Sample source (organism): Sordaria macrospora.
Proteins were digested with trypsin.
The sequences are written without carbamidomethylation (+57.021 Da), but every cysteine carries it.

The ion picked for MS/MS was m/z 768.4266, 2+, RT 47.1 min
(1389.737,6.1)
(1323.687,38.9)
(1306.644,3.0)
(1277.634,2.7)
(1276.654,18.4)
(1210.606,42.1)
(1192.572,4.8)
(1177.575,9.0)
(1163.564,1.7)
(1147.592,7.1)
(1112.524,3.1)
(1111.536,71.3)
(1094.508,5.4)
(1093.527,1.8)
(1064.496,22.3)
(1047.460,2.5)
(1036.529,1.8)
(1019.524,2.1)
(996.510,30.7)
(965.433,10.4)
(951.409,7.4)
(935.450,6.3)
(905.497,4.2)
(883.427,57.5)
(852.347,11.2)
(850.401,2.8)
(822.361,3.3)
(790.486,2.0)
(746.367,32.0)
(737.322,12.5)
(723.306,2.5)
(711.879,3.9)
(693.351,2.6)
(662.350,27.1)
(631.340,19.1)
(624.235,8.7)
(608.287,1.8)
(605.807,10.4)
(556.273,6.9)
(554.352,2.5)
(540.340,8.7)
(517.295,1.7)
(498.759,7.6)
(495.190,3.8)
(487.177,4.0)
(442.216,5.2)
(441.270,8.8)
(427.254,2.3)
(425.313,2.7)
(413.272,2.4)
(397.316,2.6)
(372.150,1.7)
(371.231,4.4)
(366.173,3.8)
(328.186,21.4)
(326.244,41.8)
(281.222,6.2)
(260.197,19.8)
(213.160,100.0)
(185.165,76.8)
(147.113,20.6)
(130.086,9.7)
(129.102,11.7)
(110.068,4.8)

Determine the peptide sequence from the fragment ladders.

The uncharged mass of the precursor at m/z 768.4266 (2+) is 1534.839 Da.

y ions read from the C-terminal end; the starting point is water plus a proton (19.018):
y1 147.113: +128.095 = K
y2 260.197: +113.084 = L/I
y4 517.295: +257.098 = a gap that fits A + W, or C(+57.02) + P, or E + Q (order open)
y5 631.340: +114.045 = N
y6 746.367: +115.027 = D
y7 883.427: +137.060 = H
y8 996.510: +113.083 = L/I
y9 1111.536: +115.026 = D
y10 1210.606: +99.070 = V
y11 1323.687: +113.081 = L/I
Difference between MH+ and the last y ion: 212.16 = a gap that fits L/I + V (order open)

Starting from a proton (1.007), the b series reads from the N-terminus:
b2 213.160: +212.153 = a gap that fits L/I + V (order open)
b3 326.244: +113.084 = L/I
b4 425.313: +99.069 = V
b5 540.340: +115.027 = D
b7 790.486: +250.146 = a gap that fits H + L/I (order open)
b(n) 1276.654: +486.168 = residues not identified by this step
b(n) 1389.737: +113.083 = L/I
(MH+ - H2O) less the final b ion: 128.10 = K

These steps get as far as (212.153 Da)LVDLHDN(257.098 Da)LK, leaving the gaps open. Any L could be I.

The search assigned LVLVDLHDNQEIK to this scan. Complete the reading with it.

The gap of 212.153 is LV, calculated 212.152.
The gap of 257.098 is QE, calculated 257.101.
Peptide mass: 1534.836 Da (calculated).

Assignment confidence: secure
Fragment matches: y1-H2O = 129.102, y1-NH3 = 130.086, y1 = 147.113, a2 = 185.165, b2 = 213.160, y2 = 260.197, b3 = 326.244, internal LVD = 328.186, y3-H2O = 371.231, internal NQE = 372.150, a4 = 397.316, b4 = 425.313, internal VLVD = 427.254, internal LVDL = 441.270, y7^2 = 442.216, internal DNQE = 487.177, y8^2 = 498.759, y4 = 517.295, b5 = 540.340, y9^2 = 556.273, y10^2 = 605.807, y5 = 631.340, y11^2 = 662.350, y12^2 = 711.879, y6 = 746.367, b7 = 790.486, y7 = 883.427, y8 = 996.510, y9-H2O = 1093.527, y9-NH3 = 1094.508, y9 = 1111.536, y10 = 1210.606, b11 = 1276.654, y11 = 1323.687, b12 = 1389.737